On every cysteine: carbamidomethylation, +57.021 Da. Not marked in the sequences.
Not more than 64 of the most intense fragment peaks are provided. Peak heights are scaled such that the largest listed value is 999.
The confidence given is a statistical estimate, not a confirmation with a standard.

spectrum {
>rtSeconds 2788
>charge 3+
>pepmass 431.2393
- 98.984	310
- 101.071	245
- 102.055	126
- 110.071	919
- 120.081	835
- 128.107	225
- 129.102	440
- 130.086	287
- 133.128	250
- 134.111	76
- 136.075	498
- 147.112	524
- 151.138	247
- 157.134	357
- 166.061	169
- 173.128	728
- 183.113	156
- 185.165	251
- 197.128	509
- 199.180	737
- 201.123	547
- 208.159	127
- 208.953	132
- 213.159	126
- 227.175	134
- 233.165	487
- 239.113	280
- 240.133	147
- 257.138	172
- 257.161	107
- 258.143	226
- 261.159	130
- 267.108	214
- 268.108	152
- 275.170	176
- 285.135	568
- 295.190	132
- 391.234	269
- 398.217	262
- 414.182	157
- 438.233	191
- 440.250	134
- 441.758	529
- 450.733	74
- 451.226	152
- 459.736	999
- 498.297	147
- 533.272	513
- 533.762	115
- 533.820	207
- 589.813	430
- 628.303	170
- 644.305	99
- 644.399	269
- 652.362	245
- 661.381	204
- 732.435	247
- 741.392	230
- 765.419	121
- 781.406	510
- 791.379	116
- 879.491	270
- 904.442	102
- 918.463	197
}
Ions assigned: 147.112 [y1 +K], 275.170 [y2 +Q], 438.233 [y3 +Y], 652.362 [y5 +TL], 781.406 [y6 +E], 918.463 [y7 +H], 459.736 [y7 2+], 533.272 [y8 2+ +F], 589.813 [y9 2+ +L], 227.175 [b2 +IL], 741.392 [b6], 129.102 [y1-H2O], 130.086 [y1-NH3], 257.161 [y2-H2O], 258.143 [y2-NH3], 450.733 [y7-H2O 2+], 451.226 [y7-NH3 2+], 199.180 [a2], 233.165 [internal LF-CO], 239.113 [internal HE-CO], 257.138 [internal FH-CO], 261.159 [internal LF], 267.108 [internal HE], 285.135 [internal FH], 398.217 [internal LFH], 101.071 [immonium Q], 102.055 [immonium E], 110.071 [immonium H], 120.081 [immonium F], 136.075 [immonium Y]
Match: ILFHETLYQK, 99%
Chemical formula: C62H94N14O16; Monoisotopic mass: 1290.6972 Da; Intensity explained: 58%; Cleavages seen: 9 of 9; Observed mass: 1290.696 Da

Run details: The material is from Homo sapiens. Sample conditions: strain: HCA2-hTert; material: primary fibroblasts; genotype: ATG5 knockout; treatment: heavy SILAC labeling (13C6 Arg, 13C6 Lys); time: 4 days of labeling; medium: SILAC MEM with 15% dialyzed FBS; setting: confluent quiescent culture; fraction: 7. MS/MS fragmentation: HCD.